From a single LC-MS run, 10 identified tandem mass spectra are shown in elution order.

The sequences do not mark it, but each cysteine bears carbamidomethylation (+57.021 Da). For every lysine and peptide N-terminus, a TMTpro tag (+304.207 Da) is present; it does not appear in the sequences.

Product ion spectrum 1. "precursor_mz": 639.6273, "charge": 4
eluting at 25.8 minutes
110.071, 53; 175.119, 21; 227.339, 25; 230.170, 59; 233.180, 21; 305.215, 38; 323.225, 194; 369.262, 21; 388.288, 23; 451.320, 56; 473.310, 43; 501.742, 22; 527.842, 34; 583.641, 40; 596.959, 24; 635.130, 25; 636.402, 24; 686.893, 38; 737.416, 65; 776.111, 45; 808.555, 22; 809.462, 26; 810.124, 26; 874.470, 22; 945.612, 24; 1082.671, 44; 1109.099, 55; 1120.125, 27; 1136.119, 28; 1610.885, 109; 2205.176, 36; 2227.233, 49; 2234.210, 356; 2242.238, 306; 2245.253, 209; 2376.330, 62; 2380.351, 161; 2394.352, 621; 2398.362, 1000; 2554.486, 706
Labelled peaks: 110.071 is imm H, 305.215 is cleaved tag, 369.262 is b1^2+, 451.320 is y1, 473.310 is b3^2+, 635.130 is precursor-H2O^4+, 686.893 is y6^2+, 737.416 is y7^2+, 808.555 is b2, 874.470 is y9^2+, 945.612 is b3, 1082.671 is b4, 1610.885 is y8
Possible sequences:
* KAHHTACKEEK 90%
Cleavages seen: 6 of 10; Order not shown by the fragments: A6-E10

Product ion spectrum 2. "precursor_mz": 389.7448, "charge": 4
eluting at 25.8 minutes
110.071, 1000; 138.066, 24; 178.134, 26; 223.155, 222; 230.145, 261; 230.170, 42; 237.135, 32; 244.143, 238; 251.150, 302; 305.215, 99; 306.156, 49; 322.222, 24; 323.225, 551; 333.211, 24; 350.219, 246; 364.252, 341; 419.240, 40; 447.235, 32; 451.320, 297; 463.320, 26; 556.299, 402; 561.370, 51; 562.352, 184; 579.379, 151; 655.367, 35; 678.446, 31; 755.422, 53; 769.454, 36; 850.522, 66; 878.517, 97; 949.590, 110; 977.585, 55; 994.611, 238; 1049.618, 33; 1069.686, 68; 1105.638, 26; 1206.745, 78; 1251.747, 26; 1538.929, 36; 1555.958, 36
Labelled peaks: 110.071 is imm H, 305.215 is cleaved tag, 350.219 is int. LVH, 451.320 is y1, 561.370 is y2-H2O, 562.352 is y2-NH3, 579.379 is y2, 678.446 is y3, 850.522 is a5, 878.517 is b5, 949.590 is a6, 977.585 is b6, 1105.638 is b7, 1555.958 is precursor
Possible sequences:
* HLVHSVQK 90%
Cleavages seen: 3 of 7; Order not shown by the fragments: H1-S5

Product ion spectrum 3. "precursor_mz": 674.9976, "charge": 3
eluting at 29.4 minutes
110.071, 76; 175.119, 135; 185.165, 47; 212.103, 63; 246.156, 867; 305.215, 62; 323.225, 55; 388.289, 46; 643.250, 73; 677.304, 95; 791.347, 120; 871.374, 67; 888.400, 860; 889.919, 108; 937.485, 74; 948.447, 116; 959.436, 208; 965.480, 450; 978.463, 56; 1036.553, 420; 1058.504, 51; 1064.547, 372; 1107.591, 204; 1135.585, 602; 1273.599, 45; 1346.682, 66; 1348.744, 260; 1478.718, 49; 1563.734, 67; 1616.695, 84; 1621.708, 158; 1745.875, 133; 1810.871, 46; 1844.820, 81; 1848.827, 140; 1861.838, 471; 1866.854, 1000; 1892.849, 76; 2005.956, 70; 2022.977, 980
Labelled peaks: 175.119 is y1, 212.103 is int. PN, 246.156 is y2, 305.215 is cleaved tag, 643.250 is int. PNCGVD, 677.304 is y6, 791.347 is y7, 871.374 is y8-NH3, 888.400 is y8, 937.485 is a5, 948.447 is b5-NH3, 959.436 is y9, 965.480 is b5, 1036.553 is a6, 1058.504 is y10, 1064.547 is b6, 1107.591 is a7, 1135.585 is b7, 1273.599 is y12, 1346.682 is b9, 1563.734 is b11, 2022.977 is precursor
Possible sequences:
* RCETNVAPNCGVDAR 99%
Cleavages seen: 9 of 14; Order not shown by the fragments: R1-E3, T4-N5, C10-G11, V12-D13

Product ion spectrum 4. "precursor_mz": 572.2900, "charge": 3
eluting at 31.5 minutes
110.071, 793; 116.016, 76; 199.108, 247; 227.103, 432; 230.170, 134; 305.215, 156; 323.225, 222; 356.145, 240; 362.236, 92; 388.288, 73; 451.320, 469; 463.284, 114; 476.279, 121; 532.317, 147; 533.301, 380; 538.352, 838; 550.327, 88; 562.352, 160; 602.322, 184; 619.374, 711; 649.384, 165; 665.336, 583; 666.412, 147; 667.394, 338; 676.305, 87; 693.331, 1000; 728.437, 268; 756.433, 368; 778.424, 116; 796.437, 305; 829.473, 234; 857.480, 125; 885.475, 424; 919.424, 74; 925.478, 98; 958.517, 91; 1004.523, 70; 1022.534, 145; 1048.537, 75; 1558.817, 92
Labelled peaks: 199.108 is int. PE-CO, 227.103 is int. PE, 305.215 is cleaved tag, 356.145 is int. PEE, 362.236 is b1, 451.320 is y1, 476.279 is b2, 533.301 is b3, 538.352 is y2, 649.384 is y3-H2O, 665.336 is a4, 667.394 is y3, 676.305 is b4-NH3, 693.331 is b4, 778.424 is y4-H2O, 796.437 is y4, 919.424 is b6, 925.478 is y5, 1004.523 is y6-H2O, 1022.534 is y6
Possible sequences:
* GNGCPEEESK 99%
Cleavages seen: 9 of 9; Order not shown by the fragments: none

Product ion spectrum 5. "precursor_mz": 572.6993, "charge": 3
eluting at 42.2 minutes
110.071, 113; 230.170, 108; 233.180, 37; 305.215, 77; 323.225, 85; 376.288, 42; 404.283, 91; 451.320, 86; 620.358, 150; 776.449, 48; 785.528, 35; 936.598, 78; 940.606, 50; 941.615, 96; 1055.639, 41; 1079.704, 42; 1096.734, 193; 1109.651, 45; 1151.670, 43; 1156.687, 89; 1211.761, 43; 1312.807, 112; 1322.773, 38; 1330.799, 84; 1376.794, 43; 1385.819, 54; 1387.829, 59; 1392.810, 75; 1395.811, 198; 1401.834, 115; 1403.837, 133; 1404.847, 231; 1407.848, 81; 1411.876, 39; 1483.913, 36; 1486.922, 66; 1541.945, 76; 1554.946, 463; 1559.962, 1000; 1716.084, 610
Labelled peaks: 305.215 is cleaved tag, 376.288 is a1, 404.283 is b1, 451.320 is y1, 1312.807 is y7, 1716.084 is precursor
Possible sequences:
* VGSEGVKK 90%
Cleavages seen: 2 of 7; Order not shown by the fragments: G2-K7

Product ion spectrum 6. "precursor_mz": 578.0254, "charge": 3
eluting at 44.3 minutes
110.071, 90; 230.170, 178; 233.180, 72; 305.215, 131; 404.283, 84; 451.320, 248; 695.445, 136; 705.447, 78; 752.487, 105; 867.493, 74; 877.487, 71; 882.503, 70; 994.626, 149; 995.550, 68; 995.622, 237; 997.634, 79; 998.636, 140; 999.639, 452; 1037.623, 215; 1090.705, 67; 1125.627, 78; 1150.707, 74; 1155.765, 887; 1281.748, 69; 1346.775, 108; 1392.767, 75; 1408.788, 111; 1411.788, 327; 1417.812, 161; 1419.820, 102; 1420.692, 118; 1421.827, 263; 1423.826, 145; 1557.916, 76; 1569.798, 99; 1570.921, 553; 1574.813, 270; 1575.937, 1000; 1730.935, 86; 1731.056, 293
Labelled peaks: 305.215 is cleaved tag, 451.320 is y1, 695.445 is y3, 867.493 is y5, 995.550 is y6, 1037.623 is b4, 1150.707 is b5, 1281.748 is b6
Possible sequences:
* KQGDLMK 90%
Cleavages seen: 5 of 6; Order not shown by the fragments: G3-D4

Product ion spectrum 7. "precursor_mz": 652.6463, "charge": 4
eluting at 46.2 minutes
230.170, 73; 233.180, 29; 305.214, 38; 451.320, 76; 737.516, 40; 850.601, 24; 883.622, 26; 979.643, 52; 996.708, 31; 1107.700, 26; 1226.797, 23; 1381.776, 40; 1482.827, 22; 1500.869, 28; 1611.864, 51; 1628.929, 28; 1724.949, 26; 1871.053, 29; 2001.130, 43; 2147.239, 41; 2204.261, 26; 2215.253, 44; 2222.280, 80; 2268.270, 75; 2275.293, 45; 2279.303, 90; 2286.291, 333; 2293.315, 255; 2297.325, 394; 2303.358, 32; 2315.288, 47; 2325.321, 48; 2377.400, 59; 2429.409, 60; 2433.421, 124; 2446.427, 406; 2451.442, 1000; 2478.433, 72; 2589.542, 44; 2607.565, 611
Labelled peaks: 305.214 is cleaved tag, 451.320 is y1, 737.516 is b1, 850.601 is b2, 883.622 is y2, 979.643 is b3, 996.708 is y3, 1107.700 is b4, 1226.797 is y5, 1381.776 is b6, 1482.827 is b7, 1500.869 is y7, 1611.864 is b8, 1628.929 is y8, 1724.949 is b9, 1871.053 is y10, 2607.565 is precursor
Possible sequences:
* KLEQCNTELKK 90%
Cleavages seen: 9 of 10; Order not shown by the fragments: C5-N6

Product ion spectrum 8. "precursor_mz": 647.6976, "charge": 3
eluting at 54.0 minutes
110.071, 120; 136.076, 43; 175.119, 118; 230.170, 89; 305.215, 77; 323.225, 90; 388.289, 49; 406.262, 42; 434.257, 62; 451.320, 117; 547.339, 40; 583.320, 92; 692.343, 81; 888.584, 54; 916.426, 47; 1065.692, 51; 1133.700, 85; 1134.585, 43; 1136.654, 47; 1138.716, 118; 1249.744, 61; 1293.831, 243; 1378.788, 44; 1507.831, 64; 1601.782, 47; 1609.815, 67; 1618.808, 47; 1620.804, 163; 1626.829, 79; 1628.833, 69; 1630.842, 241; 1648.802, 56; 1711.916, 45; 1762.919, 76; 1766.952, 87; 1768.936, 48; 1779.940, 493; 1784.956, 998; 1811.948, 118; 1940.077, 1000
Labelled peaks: 175.119 is y1, 305.215 is cleaved tag, 406.262 is a1, 434.257 is b1, 692.343 is b3, 1134.585 is b7, 1136.654 is y7, 1249.744 is y8, 1378.788 is y9, 1507.831 is y10, 1766.952 is b10
Possible sequences:
* EEEISELKAER 90%
Cleavages seen: 6 of 10; Order not shown by the fragments: S5-L7, K8-E10

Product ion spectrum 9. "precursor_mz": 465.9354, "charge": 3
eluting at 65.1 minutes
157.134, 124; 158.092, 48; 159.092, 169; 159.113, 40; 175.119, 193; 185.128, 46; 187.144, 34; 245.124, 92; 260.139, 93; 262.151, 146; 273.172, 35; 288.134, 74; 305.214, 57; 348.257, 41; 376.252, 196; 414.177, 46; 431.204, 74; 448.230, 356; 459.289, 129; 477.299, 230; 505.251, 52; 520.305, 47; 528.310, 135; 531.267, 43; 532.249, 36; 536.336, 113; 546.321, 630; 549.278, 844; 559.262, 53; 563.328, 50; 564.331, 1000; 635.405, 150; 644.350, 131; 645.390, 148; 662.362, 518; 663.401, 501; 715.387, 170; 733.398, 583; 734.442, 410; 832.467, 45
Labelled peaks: 157.134 is int. AL-CO, 158.092 is y1-NH3, 159.092 is imm W, 175.119 is y1, 185.128 is int. AL, 245.124 is y2-NH3, 260.139 is int. TW-CO, 262.151 is y2, 288.134 is int. TW, 305.214 is cleaved tag, 348.257 is a1, 376.252 is b1, 431.204 is y3-NH3, 448.230 is y3, 459.289 is b2-H2O, 477.299 is b2, 531.267 is y4-H2O, 532.249 is y4-NH3, 536.336 is a3, 546.321 is b3-H2O, 549.278 is y4, 564.331 is b3, 635.405 is a4, 644.350 is y5-H2O, 645.390 is b4-H2O, 662.362 is y5, 663.401 is b4, 715.387 is y6-H2O, 733.398 is y6, 734.442 is b5, 832.467 is y7
Possible sequences:
* ATSVALTWSR 99%
Cleavages seen: 9 of 9; Order not shown by the fragments: none

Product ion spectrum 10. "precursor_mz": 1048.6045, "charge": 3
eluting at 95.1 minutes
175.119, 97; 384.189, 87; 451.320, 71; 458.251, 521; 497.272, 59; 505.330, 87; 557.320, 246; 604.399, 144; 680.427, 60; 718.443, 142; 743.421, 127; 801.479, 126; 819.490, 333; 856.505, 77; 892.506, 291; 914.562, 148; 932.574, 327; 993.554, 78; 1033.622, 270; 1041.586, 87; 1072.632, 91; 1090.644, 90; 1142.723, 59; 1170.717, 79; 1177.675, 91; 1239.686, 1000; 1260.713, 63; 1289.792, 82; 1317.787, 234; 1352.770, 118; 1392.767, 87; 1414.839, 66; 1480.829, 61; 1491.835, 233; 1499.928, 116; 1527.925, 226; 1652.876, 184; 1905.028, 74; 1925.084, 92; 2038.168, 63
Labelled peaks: 451.320 is y1, 680.427 is y3, 892.506 is y5, 993.554 is y6, 1142.723 is a8, 1170.717 is b8, 1289.792 is a9, 1317.787 is b9, 1414.839 is b10, 1499.928 is a11, 1527.925 is b11, 1925.084 is b16, 2038.168 is b17
Possible sequences:
* ERPISLGIFPLPAGDGLLTPDTQK 90%
Cleavages seen: 10 of 23; Order not shown by the fragments: E1-I8, P12-G16, P20-D21, T22-Q23

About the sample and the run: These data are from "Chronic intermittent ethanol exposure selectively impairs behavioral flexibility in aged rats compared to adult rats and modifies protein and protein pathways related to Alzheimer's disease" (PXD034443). The sample material stems from Rattus norvegicus. Recorded for this sample: material: hippocampus; time: young adult (8 weeks old at start); tmt mix: ethanol gavage and water gavage rats; fraction: 12. The digestion used trypsin. Tandem mass spectra were obtained on Q Exactive HF.